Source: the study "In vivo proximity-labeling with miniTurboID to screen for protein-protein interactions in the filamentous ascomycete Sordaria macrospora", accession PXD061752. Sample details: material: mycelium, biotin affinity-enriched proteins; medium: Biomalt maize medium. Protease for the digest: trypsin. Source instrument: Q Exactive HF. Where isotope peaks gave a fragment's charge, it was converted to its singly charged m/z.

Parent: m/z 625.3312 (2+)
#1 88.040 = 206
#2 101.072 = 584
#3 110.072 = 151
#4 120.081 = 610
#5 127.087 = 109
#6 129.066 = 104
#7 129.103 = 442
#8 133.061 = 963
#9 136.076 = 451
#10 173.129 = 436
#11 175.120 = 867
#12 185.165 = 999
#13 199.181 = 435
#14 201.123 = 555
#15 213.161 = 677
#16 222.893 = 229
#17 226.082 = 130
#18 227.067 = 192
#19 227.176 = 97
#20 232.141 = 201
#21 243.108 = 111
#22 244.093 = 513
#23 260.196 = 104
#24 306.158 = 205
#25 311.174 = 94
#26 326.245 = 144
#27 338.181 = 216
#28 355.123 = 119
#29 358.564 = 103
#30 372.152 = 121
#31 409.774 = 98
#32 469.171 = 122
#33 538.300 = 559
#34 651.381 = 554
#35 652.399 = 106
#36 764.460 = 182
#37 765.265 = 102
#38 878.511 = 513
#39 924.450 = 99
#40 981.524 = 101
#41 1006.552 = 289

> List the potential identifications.
DQQNLLTVYR (confidence 0.99)

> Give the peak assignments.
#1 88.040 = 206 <a1>
#2 101.072 = 584 <imm(Q)>
#3 110.072 = 151 <n/a>
#4 120.081 = 610 <n/a>
#5 127.087 = 109 <n/a>
#6 129.066 = 104 <n/a>
#7 129.103 = 442 <n/a>
#8 133.061 = 963 <n/a>
#9 136.076 = 451 <imm(Y)>
#10 173.129 = 436 <n/a>
#11 175.120 = 867 <y1>
#12 185.165 = 999 <n/a>
#13 199.181 = 435 <n/a>
#14 201.123 = 555 <n/a>
#15 213.161 = 677 <n/a>
#16 222.893 = 229 <n/a>
#17 226.082 = 130 <b2-H2O>
#18 227.067 = 192 <b2-NH3>
#19 227.176 = 97 <n/a>
#20 232.141 = 201 <n/a>
#21 243.108 = 111 <n/a>
#22 244.093 = 513 <b2>
#23 260.196 = 104 <n/a>
#24 306.158 = 205 <n/a>
#25 311.174 = 94 <n/a>
#26 326.245 = 144 <n/a>
#27 338.181 = 216 <y2>
#28 355.123 = 119 <b3-NH3>
#29 358.564 = 103 <n/a>
#30 372.152 = 121 <b3>
#31 409.774 = 98 <n/a>
#32 469.171 = 122 <b4-NH3>
#33 538.300 = 559 <y4>
#34 651.381 = 554 <y5>
#35 652.399 = 106 <n/a>
#36 764.460 = 182 <y6>
#37 765.265 = 102 <n/a>
#38 878.511 = 513 <y7>
#39 924.450 = 99 <n/a>
#40 981.524 = 101 <n/a>
#41 1006.552 = 289 <y8>

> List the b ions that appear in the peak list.
b2 and b3.

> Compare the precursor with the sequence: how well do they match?
The calculated value is m/z 625.3304, and the resulting error is +1.3 ppm.